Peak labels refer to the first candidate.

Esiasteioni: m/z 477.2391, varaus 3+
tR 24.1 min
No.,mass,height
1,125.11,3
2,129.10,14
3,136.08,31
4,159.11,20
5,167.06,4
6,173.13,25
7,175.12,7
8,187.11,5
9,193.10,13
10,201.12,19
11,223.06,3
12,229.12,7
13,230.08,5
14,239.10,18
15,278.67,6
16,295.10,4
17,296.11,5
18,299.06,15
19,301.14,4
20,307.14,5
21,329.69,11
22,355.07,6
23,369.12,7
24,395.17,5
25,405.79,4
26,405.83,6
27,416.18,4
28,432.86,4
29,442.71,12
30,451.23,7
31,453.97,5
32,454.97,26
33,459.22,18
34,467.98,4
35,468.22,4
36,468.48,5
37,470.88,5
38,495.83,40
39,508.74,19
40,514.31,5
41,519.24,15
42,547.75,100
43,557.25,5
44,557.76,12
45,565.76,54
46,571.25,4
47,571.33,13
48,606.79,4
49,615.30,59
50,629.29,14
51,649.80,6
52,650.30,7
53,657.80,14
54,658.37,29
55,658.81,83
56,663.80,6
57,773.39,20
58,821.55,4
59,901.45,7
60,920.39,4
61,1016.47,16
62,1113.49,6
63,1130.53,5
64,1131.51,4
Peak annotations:
ion	m/z
y4	514.31
y5 +G	571.33
y6^2+ +S	329.69
y7 +D	773.39
y8 +Q	901.45
y8^2+	451.23
y9 +D	1016.47
y9^2+	508.74
y10 +N	1130.53
y10^2+	565.76
y11^2+ +V	615.30
y12^2+ +S	658.81
b2 +LS	201.12
y1-H2O	129.10
y8-NH3^2+	442.71
y10-NH3	1113.49
y10-NH3^2+	557.25
y11-NH3^2+	606.79
y12-H2O^2+	649.80
y12-NH3^2+	650.30
a2	173.13
internal SV-CO	159.11
internal SV	187.11
internal ND	230.08
Rank 1: LSVNDQDSGPNRK
ID confidence: firm, 99%
Chemical formula: C57H96N20O23
Monoisotopic mass: 1428.6957 Da
Share of listed intensity explained: 47%
Source protein: Protocadherin alpha-C2 (PCDHAC2, Q9Y5I4)
Protein's organism: Homo sapiens
Residues whose order the peaks leave open: P10-K13

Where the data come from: The sample analysed here came from Homo sapiens. The technique used to fragment the peptides was HCD.